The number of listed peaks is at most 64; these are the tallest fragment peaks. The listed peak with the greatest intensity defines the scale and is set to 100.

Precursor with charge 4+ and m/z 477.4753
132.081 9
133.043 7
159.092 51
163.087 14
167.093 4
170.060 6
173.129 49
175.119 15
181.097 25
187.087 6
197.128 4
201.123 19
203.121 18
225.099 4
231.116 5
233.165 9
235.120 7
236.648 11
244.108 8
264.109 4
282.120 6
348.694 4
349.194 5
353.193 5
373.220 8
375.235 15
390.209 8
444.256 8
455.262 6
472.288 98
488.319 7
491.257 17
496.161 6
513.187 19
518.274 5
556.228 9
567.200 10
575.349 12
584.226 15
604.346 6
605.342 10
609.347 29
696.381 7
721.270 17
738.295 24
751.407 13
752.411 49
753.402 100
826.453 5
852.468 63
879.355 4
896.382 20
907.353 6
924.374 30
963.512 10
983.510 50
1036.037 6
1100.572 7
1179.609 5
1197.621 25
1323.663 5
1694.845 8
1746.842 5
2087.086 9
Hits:
  C(cam)GTH(cam)APGWMVGSHPSLR (prob. 60%)
  (cam)-C(cam)GTHAPGWMVGSHPSLR (prob. 10%)
Positional isomers that this scan does not fully resolve.
Observed mass: 1905.872 Da
Assignments under the best match:
y1 175.119
y3 375.235
y4 472.288
y4++ 236.648
y5 609.347
y6 696.381
y6++ 348.694
y7 753.402
y8 852.468
y9 983.510
y12 1323.663
y16 1746.842
b4 513.187
b5 584.226
b7 738.295
b8 924.374
y4-NH3 455.262
a1 133.043
a5 556.228
a8 896.382
int SL-CO 173.129
int SL 201.123
int MV-CO 203.121
int SH 225.099
int MV 231.116
int HP 235.120
int GW 244.108
int GSH-H2O 264.109
int GSH 282.120
immonium W 159.092

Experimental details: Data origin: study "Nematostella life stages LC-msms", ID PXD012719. The sample analysed here came from Nematostella vectensis. The protease used was trypsin. Which instrument? Q Exactive. Peaks come from MaxQuant's processed lists, in which most multiply charged fragments are given as 1+.